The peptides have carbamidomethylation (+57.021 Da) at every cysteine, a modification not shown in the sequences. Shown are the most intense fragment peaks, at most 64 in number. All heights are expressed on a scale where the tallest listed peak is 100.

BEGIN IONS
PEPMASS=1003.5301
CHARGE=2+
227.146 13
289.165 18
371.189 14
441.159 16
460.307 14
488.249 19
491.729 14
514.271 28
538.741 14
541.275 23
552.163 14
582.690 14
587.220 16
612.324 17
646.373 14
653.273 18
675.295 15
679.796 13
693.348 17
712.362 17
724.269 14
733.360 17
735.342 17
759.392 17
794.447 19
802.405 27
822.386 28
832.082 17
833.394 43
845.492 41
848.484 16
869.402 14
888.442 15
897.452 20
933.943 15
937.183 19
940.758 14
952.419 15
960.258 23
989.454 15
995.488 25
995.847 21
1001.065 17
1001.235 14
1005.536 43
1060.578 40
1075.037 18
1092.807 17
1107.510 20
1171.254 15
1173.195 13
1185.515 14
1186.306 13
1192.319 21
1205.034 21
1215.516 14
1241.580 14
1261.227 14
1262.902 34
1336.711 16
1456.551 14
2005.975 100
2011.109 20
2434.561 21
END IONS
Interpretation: IVQAEEYLSQAQWTVLK (probable)
Elemental formula: C92H144N22O28
Precursor mass error: -3.2 ppm
Share of listed intensity explained: 15%
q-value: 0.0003
From protein: Zinc finger, MYND domain containing 12 (Zmynd12, A2BGJ5)
Protein's organism: Mus musculus
Matched peaks: 460.307: y4, 833.394: b7, 845.492: y7, 888.442: y15-H2O^2+, 897.452: y15^2+, 1060.578: y9, 1336.711: y11

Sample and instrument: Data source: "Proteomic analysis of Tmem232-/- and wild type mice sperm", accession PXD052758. The sample analysed here came from Mus musculus. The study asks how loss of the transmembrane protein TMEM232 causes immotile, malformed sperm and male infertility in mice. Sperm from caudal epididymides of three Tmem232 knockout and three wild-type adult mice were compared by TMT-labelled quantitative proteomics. The enzyme used for digestion was trypsin. The measurements were made on timsTOF Pro. Fragment peaks have been charge-reduced to 1+ wherever their charge could be determined.